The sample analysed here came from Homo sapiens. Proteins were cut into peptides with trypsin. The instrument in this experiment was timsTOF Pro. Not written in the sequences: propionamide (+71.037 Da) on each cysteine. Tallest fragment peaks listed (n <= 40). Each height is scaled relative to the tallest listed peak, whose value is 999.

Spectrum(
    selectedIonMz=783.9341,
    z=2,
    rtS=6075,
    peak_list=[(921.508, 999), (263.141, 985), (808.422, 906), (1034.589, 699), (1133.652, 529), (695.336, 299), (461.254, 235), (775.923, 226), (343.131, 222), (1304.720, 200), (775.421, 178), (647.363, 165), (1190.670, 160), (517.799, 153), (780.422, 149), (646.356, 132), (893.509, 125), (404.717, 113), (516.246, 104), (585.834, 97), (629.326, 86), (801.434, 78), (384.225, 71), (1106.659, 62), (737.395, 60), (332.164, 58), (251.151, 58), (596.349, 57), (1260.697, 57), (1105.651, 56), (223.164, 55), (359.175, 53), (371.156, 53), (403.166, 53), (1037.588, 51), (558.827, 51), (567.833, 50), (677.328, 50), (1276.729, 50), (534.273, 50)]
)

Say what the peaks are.
y2 263.141
y6 646.356
b2 251.151
b6 695.336
b7 808.422
b7++ 404.717
b8 921.508
b8++ 461.254
b9 1034.589
b9++ 517.799
b10 1133.652
b11 1190.670
b12 1304.720
y5-NH3 516.246
y6-NH3 629.326
b6-H2O 677.328
a7 780.422
a8 893.509
a12 1276.729
precursor-NH3++ 775.421
internal LVGN 384.225
precursor-NH3++ M+1 775.923

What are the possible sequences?
HLDLSELILVGNPF - 0.99

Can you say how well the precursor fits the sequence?
By calculation the m/z is 783.9299, which means an error of +5.3 ppm.

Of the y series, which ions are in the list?
y2 and y6.

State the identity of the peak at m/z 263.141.
The peak at m/z 263.141 belongs to y2, i.e. the last 2 residues (PF), charge 1+.

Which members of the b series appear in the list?
b2, b6, b7, b8, b9, b10, b11 and b12.